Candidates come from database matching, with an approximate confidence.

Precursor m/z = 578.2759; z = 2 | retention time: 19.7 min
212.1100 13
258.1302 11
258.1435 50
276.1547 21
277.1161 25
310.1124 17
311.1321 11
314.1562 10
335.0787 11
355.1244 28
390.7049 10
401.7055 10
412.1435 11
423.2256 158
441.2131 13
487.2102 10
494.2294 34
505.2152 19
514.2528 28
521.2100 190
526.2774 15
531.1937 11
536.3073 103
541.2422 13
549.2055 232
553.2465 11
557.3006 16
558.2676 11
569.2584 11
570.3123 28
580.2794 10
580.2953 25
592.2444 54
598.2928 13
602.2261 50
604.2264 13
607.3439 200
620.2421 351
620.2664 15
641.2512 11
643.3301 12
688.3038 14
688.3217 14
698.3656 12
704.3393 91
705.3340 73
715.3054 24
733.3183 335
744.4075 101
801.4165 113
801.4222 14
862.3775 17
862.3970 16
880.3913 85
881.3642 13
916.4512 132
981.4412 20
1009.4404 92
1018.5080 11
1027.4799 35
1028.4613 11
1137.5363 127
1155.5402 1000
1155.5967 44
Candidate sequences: {"(pyro)-EQDGHAIFEK": "75%", "something unlisted": "25%"}
Measured neutral mass: 1154.537 Da
Fragment ions: [(1155.5402, "parent"), (620.2421, "b6"), (733.3183, "b7"), (549.2055, "b5"), (607.3439, "y5"), (521.2100, "a5"), (423.2256, "y3"), (916.4512, "y8"), (536.3073, "y4"), (744.4075, "y6"), (1009.4404, "b9"), (880.3913, "b8"), (705.3340, "a7"), (592.2444, "a6"), (258.1435, "y2-H2O"), (602.2261, "b6-H2O"), (1027.4799, "y9-NH3"), (355.1244, "b3"), (514.2528, "y9-NH3++"), (277.1161, "internal-FE"), (715.3054, "b7-H2O"), (276.1547, "y2"), (981.4412, "a9"), (505.2152, "b9++"), (862.3775, "b8-H2O"), (310.1124, "internal-DGH"), (801.4222, "y7"), (412.1435, "b4"), (531.1937, "b5-H2O")]

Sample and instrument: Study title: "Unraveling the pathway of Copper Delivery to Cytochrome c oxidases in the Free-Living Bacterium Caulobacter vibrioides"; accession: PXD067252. The material is from Caulobacter vibrioides NA1000. Conditions of this sample: strain: NA1000; material: whole cells. The digesting enzyme was trypsin. Run on timsTOF Pro.